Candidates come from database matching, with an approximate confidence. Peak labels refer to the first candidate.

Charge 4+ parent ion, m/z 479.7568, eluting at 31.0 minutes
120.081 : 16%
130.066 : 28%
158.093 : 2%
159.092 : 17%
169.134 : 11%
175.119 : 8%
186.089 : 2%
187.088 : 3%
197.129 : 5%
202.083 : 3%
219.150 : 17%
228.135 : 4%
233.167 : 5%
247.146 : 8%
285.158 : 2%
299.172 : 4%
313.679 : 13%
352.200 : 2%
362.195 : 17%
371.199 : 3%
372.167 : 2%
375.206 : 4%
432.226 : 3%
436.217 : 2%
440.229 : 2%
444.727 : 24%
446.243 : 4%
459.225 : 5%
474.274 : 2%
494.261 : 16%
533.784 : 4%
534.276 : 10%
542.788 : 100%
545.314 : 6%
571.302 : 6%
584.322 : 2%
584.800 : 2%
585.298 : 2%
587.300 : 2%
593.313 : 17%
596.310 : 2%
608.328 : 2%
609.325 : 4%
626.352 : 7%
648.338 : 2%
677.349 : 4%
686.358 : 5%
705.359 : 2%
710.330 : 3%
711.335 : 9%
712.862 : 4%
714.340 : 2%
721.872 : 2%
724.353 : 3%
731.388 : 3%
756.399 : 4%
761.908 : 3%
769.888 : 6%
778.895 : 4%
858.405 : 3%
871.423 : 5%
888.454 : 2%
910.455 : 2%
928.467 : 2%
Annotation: 175.119 = y1 +R, 626.352 = y5, 313.679 = y5 2+, 888.454 = y7 +FD, 444.727 = y7 2+, 494.261 = y8 2+ +V, 542.788 = y9 2+ +P, 362.195 = y9 3+, 593.313 = y10 2+ +T, 686.358 = y11 2+ +W, 721.872 = y12 2+ +A, 778.895 = y13 2+ +N, 247.146 = b2 +VF, 474.274 = b4 +IN, 545.314 = b5 +A, 731.388 = b6 +W, 158.093 = y1-NH3, 609.325 = y5-NH3, 724.353 = y6-NH3, 871.423 = y7-NH3, 436.217 = y7-NH3 2+, 533.784 = y9-H2O 2+, 534.276 = y9-NH3 2+, 584.800 = y10-NH3 2+, 677.349 = y11-H2O 2+, 712.862 = y12-H2O 2+, 769.888 = y13-H2O 2+, 219.150 = a2, 169.134 = int(PV-CO), 186.089 = int(NA), 197.129 = int(PV), 228.135 = int(IN), 299.172 = int(INA), 372.167 = int(NAW), 375.206 = int(FIN), 446.243 = int(FINA), 459.225 = int(PVFD), 120.081 = imm F, 159.092 = imm W, 585.298 = y10-NH3 2+ 13C
Best match: VFINAWTPVFDTHGRR
ID confidence: secure, 99%
Next best: none
Mods: none
Monoisotopic mass: 1914.9853 Da
Precursor error: +6.7 ppm
Share of listed intensity explained: 80%
Cleavages seen: 10 of 15
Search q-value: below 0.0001
Source protein: Uncharacterized protein (DVU_0266, Q72FE8)
Residues: 178-193
Order taken from the database: V1-F2, F10-D11, T12-R15

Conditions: Organisms in this study: Nitratidesulfovibrio vulgaris str. Hildenborough and Methanococcus maripaludis S2. Recorded for this sample: material: whole cells; medium: CCMA medium, anaerobic, 37 °C; time: stationary phase. Digestion of the proteins employed trypsin. MS instrument: Orbitrap Exploris 480 | fragmentation: HCD.